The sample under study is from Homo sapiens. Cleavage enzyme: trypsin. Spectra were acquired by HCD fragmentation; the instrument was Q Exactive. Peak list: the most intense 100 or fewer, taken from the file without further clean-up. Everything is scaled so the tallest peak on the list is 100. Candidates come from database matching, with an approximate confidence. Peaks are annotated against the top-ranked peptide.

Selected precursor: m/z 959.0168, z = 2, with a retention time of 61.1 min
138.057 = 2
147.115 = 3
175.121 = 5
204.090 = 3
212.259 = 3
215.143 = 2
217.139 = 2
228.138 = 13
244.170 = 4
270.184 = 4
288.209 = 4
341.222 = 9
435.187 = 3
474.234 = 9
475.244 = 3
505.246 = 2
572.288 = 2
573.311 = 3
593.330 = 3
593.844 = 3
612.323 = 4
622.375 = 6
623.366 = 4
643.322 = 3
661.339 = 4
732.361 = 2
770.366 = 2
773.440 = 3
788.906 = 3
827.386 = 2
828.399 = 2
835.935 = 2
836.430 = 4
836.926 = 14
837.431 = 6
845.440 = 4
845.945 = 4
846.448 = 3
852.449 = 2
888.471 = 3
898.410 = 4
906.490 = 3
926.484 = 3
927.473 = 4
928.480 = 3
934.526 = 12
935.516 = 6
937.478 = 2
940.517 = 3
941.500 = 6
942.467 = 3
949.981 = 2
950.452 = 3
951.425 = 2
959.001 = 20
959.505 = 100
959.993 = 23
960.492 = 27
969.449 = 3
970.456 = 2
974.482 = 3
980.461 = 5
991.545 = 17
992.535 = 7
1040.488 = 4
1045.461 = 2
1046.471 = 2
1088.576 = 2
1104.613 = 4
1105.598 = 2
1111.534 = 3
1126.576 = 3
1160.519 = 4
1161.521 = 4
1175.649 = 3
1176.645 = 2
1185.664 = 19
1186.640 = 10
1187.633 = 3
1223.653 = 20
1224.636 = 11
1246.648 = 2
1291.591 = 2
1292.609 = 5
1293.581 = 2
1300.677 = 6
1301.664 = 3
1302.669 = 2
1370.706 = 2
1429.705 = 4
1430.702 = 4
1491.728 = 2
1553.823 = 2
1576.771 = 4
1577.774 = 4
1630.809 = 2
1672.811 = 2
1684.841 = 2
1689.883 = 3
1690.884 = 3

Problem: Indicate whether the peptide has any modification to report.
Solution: None to report.

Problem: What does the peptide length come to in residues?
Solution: Peptide length = 16 residues.

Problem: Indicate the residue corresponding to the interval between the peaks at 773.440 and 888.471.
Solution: The step is 115.031; aspartate (D) has residue mass 115.027 and matches it.

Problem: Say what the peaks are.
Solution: 175.12 = y1, 288.21 = y2, 773.44 = y6, 888.47 = y7, 1088.58 = y9, 1185.66 = y10, 593.33 = y10(2+), 1300.68 = y11, 1429.71 = y12, 1576.77 = y13, 788.91 = y13(2+), 1689.88 = y14, 845.44 = y14(2+), 228.14 = b2, 341.22 = b3, 732.36 = b6, 1672.81 = y14-17, 836.43 = y14-18(2+), 836.93 = y14-17(2+), 949.98 = precursor-18(2+), 837.43 = y14-17(2+) M+1, 845.95 = y14(2+) M+1, 846.45 = y14(2+) M+2, 1430.70 = y12 M+1, 1577.77 = y13 M+1, 1690.88 = y14 M+1

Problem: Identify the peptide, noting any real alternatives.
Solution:
1. VQLFEDPTVDKEVEIR [very high, 99%]

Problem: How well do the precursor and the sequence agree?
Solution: The m/z should be 959.0018 in theory, so the error is +15.6 ppm.

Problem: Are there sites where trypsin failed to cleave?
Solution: 1 (after K11).

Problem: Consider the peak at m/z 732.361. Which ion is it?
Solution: m/z 732.361 is b6: the first 6 residues (VQLFED), charge 1+.